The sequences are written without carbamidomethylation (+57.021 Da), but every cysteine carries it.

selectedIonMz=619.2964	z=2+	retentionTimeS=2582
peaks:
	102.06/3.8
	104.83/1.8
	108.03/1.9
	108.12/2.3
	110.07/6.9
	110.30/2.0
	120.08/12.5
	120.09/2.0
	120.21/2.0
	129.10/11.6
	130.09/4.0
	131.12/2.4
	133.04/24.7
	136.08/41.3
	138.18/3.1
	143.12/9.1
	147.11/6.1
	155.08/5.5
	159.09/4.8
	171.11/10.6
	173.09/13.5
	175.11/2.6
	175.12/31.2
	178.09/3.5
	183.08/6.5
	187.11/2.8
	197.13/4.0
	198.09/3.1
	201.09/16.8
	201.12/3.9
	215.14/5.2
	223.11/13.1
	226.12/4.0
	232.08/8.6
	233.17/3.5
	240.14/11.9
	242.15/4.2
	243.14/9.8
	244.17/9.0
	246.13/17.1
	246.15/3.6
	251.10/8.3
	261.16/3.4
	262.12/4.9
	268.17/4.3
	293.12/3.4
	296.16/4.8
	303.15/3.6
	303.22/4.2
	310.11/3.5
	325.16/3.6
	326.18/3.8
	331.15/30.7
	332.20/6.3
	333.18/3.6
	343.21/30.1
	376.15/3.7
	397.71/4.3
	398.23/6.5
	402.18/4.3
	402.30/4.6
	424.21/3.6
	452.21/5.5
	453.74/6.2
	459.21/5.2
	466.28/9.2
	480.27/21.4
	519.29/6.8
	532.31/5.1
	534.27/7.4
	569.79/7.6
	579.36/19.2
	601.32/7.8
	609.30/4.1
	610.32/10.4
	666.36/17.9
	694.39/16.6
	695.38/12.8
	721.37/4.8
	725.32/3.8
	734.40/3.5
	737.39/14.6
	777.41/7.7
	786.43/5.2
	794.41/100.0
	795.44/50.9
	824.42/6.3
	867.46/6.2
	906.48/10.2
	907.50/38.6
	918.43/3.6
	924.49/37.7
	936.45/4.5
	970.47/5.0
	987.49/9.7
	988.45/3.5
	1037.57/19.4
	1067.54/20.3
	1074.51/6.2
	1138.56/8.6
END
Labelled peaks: 147.11 (y1) | 261.16 (y2) | 332.20 (y3) | 532.31 (y5) | 695.38 (y6) | 824.42 (y7) | 987.49 (y8) | 1074.51 (y9) | 251.10 (b2) | 129.10 (y1-18) | 130.09 (y1-17) | 970.47 (y8-17) | 223.11 (a2) | 136.08 (Y immonium)
Sequences that fit:
#1 YSYQ[Deamidated]YTVANK, good, 90%
Modified residues: deamidation on Q4
Precursor mass error: +9.7 ppm
Intensity explained: 14%
Cleavages seen: 8 of 9
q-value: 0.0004
Organism: Homo sapiens
Precursor neutral mass: 1236.578 Da
Order taken from the database: T6-V7

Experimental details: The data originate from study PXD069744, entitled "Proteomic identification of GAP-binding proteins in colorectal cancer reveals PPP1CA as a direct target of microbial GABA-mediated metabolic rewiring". The specimen is from Homo sapiens. Sample details: strain: RKO; material: cell lysate; health: colorectal cancer; treatment: glyceraldehyde 3-phosphate. For digestion, trypsin was used. Spectra were acquired by HCD fragmentation; the instrument was Orbitrap Fusion Lumos.